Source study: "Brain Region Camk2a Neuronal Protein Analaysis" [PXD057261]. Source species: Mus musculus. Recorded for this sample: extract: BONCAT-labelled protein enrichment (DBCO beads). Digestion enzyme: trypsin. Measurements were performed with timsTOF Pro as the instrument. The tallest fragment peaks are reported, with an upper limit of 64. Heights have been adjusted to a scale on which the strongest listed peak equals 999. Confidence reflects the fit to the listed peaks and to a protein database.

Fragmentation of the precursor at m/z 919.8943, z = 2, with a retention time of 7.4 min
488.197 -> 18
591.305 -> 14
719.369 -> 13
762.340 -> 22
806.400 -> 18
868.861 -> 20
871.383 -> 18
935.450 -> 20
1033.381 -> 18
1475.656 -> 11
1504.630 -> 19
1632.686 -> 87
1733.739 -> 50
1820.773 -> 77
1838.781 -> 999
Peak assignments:
b5+: 488.197
y5+: 591.305
y6+: 719.369
y14++: 762.340
y7+: 806.400
y8+: 935.450
b10+: 1033.381
b15+: 1632.686
b16+: 1733.739
p+: 1838.781
Possible identities:
#1 GEEATGC[+57.0215]AQESQRVETS - almost certain, 99%
Modifications: carbamidomethylation on C7
Molecular formula: C70H115N23O33S
Theoretical neutral mass: 1837.7748 Da
Precursor mass error: -0.4 ppm
Share of listed intensity explained: 90%
Backbone bonds with an ion: 8 of 16
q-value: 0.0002
Taxon: Mus musculus
Observed mass: 1837.774 Da
Residues whose order the peaks leave open: G1-E3, A4-T5, G6-Q9, R13-E15